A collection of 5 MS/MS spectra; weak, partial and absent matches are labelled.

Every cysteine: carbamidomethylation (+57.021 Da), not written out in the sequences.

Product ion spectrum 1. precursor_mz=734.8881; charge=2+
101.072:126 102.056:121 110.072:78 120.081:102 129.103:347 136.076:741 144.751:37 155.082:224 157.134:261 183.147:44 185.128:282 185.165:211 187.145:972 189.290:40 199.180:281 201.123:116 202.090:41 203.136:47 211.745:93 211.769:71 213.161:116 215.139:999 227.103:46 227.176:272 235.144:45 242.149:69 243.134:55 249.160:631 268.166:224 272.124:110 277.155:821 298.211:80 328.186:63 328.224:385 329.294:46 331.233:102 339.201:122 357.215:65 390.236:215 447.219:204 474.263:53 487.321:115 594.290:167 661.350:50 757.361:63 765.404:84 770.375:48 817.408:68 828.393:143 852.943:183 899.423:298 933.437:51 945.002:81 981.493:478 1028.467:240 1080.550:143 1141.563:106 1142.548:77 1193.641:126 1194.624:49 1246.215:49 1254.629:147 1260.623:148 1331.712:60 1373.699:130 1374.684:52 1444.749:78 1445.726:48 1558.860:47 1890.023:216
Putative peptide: TILLEAAYFN[Deamidated]GQK, 85% or TILLEAAYFNGQ[Deamidated]K, 10%
Positional isomers that this scan does not fully resolve.
Modifications: deamidation on N10
Bond coverage: 9 of 12
Stretches of unproven order: T1-I2, N10-G11, Q12-K13
Assignments for the first candidate: 101.07 (immonium Q) | 102.06 (immonium E) | 120.08 (immonium F) | 129.10 (y1-H2O) | 136.08 (immonium Y) | 187.15 (a2) | 215.14 (b2) | 272.12 (EAA internal) | 328.22 (b3) | 447.22 (y4) | 594.29 (y5) | 757.36 (y6) | 828.39 (y7) | 899.42 (y8) | 1028.47 (y9) | 1141.56 (y10) | 1194.62 (b11) | 1254.63 (y11)

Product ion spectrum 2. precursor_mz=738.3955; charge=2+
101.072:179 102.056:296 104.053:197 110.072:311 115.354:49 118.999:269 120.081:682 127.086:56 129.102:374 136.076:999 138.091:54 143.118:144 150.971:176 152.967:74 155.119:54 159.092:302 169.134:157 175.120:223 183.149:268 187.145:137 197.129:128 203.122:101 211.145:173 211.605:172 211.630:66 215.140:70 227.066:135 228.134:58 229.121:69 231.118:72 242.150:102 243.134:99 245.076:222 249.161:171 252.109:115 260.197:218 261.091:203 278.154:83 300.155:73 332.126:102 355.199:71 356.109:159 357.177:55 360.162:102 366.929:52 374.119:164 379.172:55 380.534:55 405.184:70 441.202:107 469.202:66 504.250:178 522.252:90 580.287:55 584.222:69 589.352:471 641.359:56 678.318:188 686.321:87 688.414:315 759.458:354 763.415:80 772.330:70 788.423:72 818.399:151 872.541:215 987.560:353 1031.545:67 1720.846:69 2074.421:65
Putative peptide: EDEIDLAVGIMLR with an M+2 precursor, 90%
Modifications: none
Bond coverage: 8 of 12
Stretches of unproven order: E1-D2, G9-L12
Assignments: 102.06 (a1) | 104.05 (immonium M) | 175.12 (y1) | 227.07 (b2-H2O) | 228.13 (AVG internal) | 245.08 (b2) | 300.16 (DLA internal) | 356.11 (b3-H2O) | 374.12 (b3) | 469.20 (b4-H2O) | 584.22 (b5-H2O) | 589.35 (y5) | 688.41 (y6) | 759.46 (y7) | 872.54 (y8) | 987.56 (y9)

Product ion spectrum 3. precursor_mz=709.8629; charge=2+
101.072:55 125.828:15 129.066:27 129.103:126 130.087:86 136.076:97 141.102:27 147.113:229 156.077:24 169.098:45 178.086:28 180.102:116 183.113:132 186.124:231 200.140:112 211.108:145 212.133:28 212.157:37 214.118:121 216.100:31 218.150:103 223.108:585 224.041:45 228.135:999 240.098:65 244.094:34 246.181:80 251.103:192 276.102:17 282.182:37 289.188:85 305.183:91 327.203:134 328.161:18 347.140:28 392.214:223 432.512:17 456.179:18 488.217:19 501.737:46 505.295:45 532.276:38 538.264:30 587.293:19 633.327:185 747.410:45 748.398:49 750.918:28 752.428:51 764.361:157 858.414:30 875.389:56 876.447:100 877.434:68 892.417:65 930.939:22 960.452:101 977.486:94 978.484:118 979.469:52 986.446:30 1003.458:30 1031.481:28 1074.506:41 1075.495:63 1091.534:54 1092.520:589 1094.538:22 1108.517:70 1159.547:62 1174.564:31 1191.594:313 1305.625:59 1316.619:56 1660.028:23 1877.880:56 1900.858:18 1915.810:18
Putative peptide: INVNTEN[Deamidated]QISSAK, 40% or INVN[Deamidated]TENQISSAK, 30% or INVNTENQ[Deamidated]ISSAK, 25%
Positional isomers that this scan does not fully resolve.
Assignments for the first candidate: 101.07 (immonium Q) | 129.10 (y1-H2O) | 130.09 (y1-NH3) | 147.11 (y1) | 186.12 (NV-CO internal) | 200.14 (a2) | 211.11 (b2-NH3) | 214.12 (NV internal) | 216.10 (NT internal) | 218.15 (y2) | 228.14 (b2) | 244.09 (N[Deamidated]Q internal) | 305.18 (y3) | 327.20 (b3) | 328.16 (NVN internal) | 392.21 (y4) | 505.30 (y5) | 587.29 (y11-H2O(2+)) | 748.40 (y7) | 877.43 (y8) | 960.45 (y9-H2O) | 978.48 (y9) | 1074.51 (y10-H2O) | 1075.50 (y10-NH3) | 1092.52 (y10) | 1174.56 (y11-NH3) | 1191.59 (y11) | 1305.63 (y12)

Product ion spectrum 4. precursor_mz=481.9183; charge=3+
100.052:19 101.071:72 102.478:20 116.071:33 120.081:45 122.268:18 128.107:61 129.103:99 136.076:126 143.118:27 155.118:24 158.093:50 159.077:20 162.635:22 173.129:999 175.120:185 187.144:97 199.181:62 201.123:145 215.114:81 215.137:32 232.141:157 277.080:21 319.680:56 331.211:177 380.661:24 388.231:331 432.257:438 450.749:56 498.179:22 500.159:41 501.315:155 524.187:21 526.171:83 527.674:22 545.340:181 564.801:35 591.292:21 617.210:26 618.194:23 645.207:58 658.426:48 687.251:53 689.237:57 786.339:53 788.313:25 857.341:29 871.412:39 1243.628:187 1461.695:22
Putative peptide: TVDADYVLITVGR + a sodium ion in place of a proton (+21.982 Da) (site open), 90%
Assignments: 136.08 (immonium Y) | 158.09 (y1-NH3) | 173.13 (a2) | 175.12 (y1) | 187.14 (IT-CO internal) | 201.12 (b2) | 215.11 (y2-NH3) | 215.14 (IT internal) | 232.14 (y2) | 331.21 (y3) | 432.26 (y4) | 545.34 (y5) | 564.80 (y10(2+)) | 658.43 (y6) | 687.25 (b6) | 786.34 (b7) | 1243.63 (y11)

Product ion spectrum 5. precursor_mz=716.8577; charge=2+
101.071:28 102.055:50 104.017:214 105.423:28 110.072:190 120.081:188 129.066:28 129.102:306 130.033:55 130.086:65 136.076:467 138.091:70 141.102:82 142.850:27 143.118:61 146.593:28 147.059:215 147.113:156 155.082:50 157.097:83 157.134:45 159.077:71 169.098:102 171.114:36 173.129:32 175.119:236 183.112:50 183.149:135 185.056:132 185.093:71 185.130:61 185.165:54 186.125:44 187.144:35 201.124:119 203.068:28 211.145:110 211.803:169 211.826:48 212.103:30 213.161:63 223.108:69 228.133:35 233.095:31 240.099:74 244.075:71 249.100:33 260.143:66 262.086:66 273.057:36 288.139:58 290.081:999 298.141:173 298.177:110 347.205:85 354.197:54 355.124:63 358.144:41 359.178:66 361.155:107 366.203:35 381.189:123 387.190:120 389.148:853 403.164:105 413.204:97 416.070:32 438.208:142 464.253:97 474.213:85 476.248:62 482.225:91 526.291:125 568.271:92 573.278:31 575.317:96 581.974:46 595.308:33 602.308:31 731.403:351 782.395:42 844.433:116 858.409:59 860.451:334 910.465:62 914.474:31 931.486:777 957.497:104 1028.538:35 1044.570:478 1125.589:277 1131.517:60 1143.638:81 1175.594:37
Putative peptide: no peptide assigned

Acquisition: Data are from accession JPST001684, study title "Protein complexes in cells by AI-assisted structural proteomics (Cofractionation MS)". The sample was sourced from Bacillus subtilis subsp. subtilis str. 168. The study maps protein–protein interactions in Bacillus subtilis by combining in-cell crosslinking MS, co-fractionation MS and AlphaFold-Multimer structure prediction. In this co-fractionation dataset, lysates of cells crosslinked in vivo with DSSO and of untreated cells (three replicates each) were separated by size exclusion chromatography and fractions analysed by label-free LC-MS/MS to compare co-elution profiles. Proteins were digested with trypsin. Which instrument? Q Exactive.